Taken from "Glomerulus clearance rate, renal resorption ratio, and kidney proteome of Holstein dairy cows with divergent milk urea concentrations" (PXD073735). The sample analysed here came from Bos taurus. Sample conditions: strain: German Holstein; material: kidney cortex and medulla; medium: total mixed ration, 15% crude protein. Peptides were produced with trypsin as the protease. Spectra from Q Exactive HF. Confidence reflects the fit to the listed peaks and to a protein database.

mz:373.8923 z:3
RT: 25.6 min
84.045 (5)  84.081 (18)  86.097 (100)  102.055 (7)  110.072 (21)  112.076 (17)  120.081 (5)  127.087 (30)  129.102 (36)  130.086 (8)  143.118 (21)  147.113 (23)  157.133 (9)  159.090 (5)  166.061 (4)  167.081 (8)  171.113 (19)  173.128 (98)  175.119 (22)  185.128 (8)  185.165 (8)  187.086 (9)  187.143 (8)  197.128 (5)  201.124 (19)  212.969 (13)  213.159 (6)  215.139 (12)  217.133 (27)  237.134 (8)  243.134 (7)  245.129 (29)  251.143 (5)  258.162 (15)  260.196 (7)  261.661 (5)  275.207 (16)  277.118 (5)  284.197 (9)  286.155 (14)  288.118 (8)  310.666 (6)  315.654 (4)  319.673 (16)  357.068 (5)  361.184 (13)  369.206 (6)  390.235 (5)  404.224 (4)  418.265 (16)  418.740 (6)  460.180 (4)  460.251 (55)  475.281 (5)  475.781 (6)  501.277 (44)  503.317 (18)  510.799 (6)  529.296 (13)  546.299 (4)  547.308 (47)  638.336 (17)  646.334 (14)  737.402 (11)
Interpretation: VALVVHPGTAR
Reliability: 0.99
Other possibilities: none in contention
Modified residues: none | Elemental formula: C50H86N16O13 | Backbone bonds with an ion: 8 of 10 | Protein match: Syntaxin-4 (STX4, Q3SWZ3)
Peak annotations:
ion	m/z
immonium L/I	86.097
immonium H	110.072
a2	143.118
b2	171.113
y1	175.119
y5^2+	251.143
b3	284.197
y6-H2O^2+	310.666
y6^2+	319.673
y7^2+	369.206
y4	404.224
y8^2+	418.740
y9^2+	475.281
y9^2+ M+1	475.781
y5	501.277
y10^2+	510.799
y6	638.336
y7	737.402